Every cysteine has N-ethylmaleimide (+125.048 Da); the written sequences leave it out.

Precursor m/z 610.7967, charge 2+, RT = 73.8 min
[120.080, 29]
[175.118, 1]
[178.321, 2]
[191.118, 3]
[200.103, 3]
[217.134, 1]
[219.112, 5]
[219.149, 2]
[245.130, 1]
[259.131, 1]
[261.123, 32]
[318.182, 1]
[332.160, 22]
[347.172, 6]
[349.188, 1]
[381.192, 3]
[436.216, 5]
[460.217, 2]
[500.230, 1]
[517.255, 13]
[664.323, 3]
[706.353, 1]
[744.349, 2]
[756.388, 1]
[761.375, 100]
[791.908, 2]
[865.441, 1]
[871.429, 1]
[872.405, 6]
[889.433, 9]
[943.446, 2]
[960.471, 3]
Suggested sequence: (ac)-AFAQPFPMNR [0.99]
Modified residues: acetylation on the N-terminus | Formula: C56H81N15O14S | Theoretical neutral mass: 1219.5808 Da | Backbone bonds with an ion: 6 of 9 | Residues the ladder does not order: A1-F2, P7-N9
Peak labels: 120.08 [imm F]; 175.12 [y1]; 191.12 [internal-FA-CO]; 200.10 [internal-AQ]; 217.13 [internal-PF-CO]; 219.11 [internal-FA]; 245.13 [internal-PF]; 261.12 [b2]; 332.16 [b3]; 347.17 [internal-FAQ]; 381.19 [y6^2]; 460.22 [b4]; 500.23 [y4-NH3]; 517.26 [y4]; 664.32 [y5]; 744.35 [y6-NH3]; 761.38 [y6]; 872.41 [y7-NH3]; 889.43 [y7]; 943.45 [y8-NH3]; 960.47 [y8]

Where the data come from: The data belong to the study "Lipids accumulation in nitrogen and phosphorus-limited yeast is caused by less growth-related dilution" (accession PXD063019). Species in the dataset: Yarrowia lipolytica and Rhodotorula toruloides. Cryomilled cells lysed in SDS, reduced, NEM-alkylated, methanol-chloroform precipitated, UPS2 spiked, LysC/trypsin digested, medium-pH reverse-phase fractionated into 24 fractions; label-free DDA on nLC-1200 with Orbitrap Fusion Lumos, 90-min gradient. Recorded for this sample: strain: IFO0880; material: cells; method: label-free data-dependent acquisition, Orbitrap Fusion Lumos. Protease used: trypsin. Fragmentation | HCD.